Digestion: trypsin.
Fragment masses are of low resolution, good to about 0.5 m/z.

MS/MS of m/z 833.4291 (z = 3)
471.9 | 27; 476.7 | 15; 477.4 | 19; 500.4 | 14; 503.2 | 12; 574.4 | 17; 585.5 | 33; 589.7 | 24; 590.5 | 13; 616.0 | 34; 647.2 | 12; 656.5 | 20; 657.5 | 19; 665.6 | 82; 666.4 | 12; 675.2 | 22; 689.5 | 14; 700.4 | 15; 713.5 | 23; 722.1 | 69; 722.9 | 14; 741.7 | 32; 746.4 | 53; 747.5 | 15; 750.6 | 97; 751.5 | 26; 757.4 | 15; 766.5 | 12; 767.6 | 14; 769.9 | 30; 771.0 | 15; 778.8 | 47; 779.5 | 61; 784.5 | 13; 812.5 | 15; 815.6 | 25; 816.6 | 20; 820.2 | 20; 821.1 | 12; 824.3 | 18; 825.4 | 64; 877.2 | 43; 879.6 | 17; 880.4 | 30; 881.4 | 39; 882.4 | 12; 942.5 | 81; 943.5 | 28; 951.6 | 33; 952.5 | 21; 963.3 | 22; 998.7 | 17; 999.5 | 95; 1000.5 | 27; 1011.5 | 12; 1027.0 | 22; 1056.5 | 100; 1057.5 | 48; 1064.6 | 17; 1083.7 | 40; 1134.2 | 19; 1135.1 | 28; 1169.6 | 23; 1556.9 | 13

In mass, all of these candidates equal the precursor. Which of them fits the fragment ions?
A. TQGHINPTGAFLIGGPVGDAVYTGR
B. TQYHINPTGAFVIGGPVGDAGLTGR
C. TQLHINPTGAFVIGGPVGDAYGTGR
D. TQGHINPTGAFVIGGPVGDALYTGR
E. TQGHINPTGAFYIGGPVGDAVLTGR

B
Number of matched b and y ions: 7 for A, 25 for B, 5 for C, 7 for D and 8 for E.

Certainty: 99%
Annotation: 503.2 -> y(5), 574.4 -> y(6), 689.5 -> y(7), 746.4 -> y(8), 942.5 -> y(10), 471.9 -> y(10)++, 999.5 -> y(11), 500.4 -> y(11)++, 1056.5 -> y(12), 1169.6 -> y(13), 585.5 -> y(13)++, 1135.1 -> y(23)++, 757.4 -> b(6), 616.0 -> b(11)++, 665.6 -> b(12)++, 722.1 -> b(13)++, 750.6 -> b(14)++, 1556.9 -> b(15), 778.8 -> b(15)++, 877.2 -> b(17)++, 963.3 -> b(19)++, 998.7 -> b(20)++, 1027.0 -> b(21)++, 1083.7 -> b(22)++, 1134.2 -> b(23)++, 656.5 -> b(12)-H2O++, 769.9 -> b(15)-H2O++, 747.5 -> y(8) M+1, 943.5 -> y(10) M+1, 1000.5 -> y(11) M+1, 1057.5 -> y(12) M+1